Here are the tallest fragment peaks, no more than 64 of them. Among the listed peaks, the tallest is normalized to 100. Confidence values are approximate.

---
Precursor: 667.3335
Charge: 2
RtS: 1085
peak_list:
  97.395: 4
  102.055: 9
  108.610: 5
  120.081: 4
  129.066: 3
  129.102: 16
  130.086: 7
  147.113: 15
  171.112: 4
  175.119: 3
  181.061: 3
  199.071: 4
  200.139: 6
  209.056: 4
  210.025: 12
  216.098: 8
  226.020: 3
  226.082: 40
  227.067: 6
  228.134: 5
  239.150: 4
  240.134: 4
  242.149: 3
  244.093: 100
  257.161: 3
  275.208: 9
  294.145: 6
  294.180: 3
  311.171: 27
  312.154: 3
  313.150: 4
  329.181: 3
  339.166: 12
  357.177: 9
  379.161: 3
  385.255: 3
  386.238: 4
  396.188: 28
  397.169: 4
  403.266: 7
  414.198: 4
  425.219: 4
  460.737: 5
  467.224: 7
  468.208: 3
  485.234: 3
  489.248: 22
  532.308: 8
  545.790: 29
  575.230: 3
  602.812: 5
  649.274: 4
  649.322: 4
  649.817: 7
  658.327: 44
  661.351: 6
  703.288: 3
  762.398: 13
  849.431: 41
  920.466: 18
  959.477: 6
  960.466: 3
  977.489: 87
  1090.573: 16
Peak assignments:
ion	m/z
y1	147.11
y2	275.21
y3	403.27
y4	532.31
y5	661.35
y6	762.40
y7	849.43
y7(2+)	425.22
y8	920.47
y8(2+)	460.74
y9	977.49
y9(2+)	489.25
y10	1090.57
y10(2+)	545.79
y11(2+)	602.81
b2	244.09
b3	357.18
b4	414.20
b5	485.23
y1-H2O	129.10
y1-NH3	130.09
y3-H2O	385.26
y3-NH3	386.24
y9-H2O	959.48
y9-NH3	960.47
b2-H2O	226.08
b2-NH3	227.07
b3-H2O	339.17
b4-H2O	396.19
b4-NH3	397.17
b5-H2O	467.22
b5-NH3	468.21
a1	102.06
a2	216.10
a3	329.18
p-H2O(2+)	658.33
internal GA	129.07
internal IG	171.11
internal NI-CO	200.14
internal NI	228.13
internal IGA	242.15
internal QK	257.16
Likeliest peptide: ENIGASTEEQKK (99%)
Mods: none; Formula: C54H92N16O23; Precursor error: +0.2 ppm; Species: Porites lobata; Observed mass: 1332.652 Da; Residues the ladder does not order: none

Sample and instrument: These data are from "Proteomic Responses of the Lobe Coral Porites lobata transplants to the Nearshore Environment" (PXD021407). Derived from Porites lobata. Conditions of this sample: material: coral fragment; extract: host S9 post-mitochondrial protein fraction, tryptic digest. For digestion, trypsin was used. Spectra were recorded on Q Exactive using HCD fragmentation.